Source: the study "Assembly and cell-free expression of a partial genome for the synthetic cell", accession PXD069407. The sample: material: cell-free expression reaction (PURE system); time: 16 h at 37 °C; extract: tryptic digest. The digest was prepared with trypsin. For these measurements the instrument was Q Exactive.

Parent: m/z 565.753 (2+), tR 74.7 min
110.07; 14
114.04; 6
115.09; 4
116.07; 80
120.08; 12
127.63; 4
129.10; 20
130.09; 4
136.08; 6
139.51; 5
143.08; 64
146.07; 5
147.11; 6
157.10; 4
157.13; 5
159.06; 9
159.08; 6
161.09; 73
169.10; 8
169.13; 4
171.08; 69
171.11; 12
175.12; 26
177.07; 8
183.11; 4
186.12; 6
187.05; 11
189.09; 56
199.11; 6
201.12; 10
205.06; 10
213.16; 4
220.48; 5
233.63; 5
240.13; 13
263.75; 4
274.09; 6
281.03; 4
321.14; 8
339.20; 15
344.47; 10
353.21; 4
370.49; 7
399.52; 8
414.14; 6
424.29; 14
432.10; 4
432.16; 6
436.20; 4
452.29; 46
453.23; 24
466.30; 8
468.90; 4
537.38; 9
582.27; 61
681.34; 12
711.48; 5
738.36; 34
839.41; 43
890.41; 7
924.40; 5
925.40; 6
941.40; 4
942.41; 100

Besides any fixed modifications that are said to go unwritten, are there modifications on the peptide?
None to report.

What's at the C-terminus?
R (arginine).

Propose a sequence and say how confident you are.
STCTGVEMFR
Posterior probability: 99%

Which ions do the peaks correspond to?
120.08 (Imm-F), 129.10 (int. GV-CO), 157.10 (int. GV), 159.08 (int. TG), 161.09 (a2), 171.08 (b2-H2O), 175.12 (y1), 177.07 (int. TC-CO), 187.05 (int. TC-H2O), 189.09 (b2), 205.06 (int. TC), 274.09 (b3-H2O), 432.16 (b5-H2O), 436.20 (y3-NH3), 453.23 (y3), 582.27 (y4), 681.34 (y5), 738.36 (y6), 839.41 (y7), 924.40 (y8-H2O), 925.40 (y8-NH3), 942.41 (y8)

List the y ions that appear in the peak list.
y1, y3, y4, y5, y6, y7 and y8.

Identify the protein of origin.
Elongation factor Tu (tufA, P0A6N3, Escherichia coli), residues 254 to 263.

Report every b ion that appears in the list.
b2.